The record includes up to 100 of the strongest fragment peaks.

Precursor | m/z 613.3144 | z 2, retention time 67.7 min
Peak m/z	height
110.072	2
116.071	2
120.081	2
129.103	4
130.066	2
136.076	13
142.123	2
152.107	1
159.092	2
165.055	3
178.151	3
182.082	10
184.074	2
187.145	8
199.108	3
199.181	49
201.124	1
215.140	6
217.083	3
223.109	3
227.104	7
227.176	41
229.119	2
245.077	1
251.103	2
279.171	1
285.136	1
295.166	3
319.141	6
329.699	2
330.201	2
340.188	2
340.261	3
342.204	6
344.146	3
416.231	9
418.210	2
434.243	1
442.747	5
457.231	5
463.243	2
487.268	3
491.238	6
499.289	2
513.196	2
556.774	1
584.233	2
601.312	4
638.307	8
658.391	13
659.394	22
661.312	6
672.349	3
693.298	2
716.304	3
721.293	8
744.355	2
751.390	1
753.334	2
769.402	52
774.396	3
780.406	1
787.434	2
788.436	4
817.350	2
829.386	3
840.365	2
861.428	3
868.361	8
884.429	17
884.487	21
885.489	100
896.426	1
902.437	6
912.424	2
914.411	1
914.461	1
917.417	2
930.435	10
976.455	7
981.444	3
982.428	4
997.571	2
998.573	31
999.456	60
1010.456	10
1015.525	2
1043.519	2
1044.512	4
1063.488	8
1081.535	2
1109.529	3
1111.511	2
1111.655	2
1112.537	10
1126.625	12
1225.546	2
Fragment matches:
279.171 → y2 +FI
416.231 → y3 +H
487.268 → y4 +A
601.312 → y5 +N
672.349 → y6 +A
769.402 → y7 +P
884.429 → y8 +D
999.456 → y9 +D
1112.537 → y10 +L
556.774 → y10²⁺
227.176 → b2 +LL
342.204 → b3 +D
457.231 → b4 +D
981.444 → y9-H2O
982.428 → y9-NH3
930.435 → b9-NH3
199.181 → a2
344.146 → internal-LDD
491.238 → internal-PANAH
638.307 → internal-PANAHF
110.072 → H immonium
120.081 → F immonium
First choice: LLDDPANAHFI 0.99
Mods: none | Formula: C56H84N14O17 | Monoisotopic mass: 1224.6139 Da | Bonds covered: 9 of 10 | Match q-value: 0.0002 | Source protein: ETS translocation variant 5 (ETV5, P41161) | Organism: Homo sapiens | Observed mass: 1224.614 Da | Order not shown by the fragments: F10-I11
Looks chimeric with: LTDDGNKWLY (2+), giving y1 182.082, b2 215.140, y2 295.166, b7 744.355, y6 780.406, y8 1010.456, b9 1043.519, y9 1111.511

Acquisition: The sample originates from Homo sapiens. HLA class I complexes immunoprecipitated with W6/32 antibody, eluted with acetic acid, peptides separated on ProSwift RP-1S into two pooled fractions (even/odd), label-free, Orbitrap Fusion Lumos. Conditions of this sample: strain: HCT116; material: colon cancer cells. The experiment did not involve protease digestion of the sample. Acquisition was done on Orbitrap Fusion Lumos.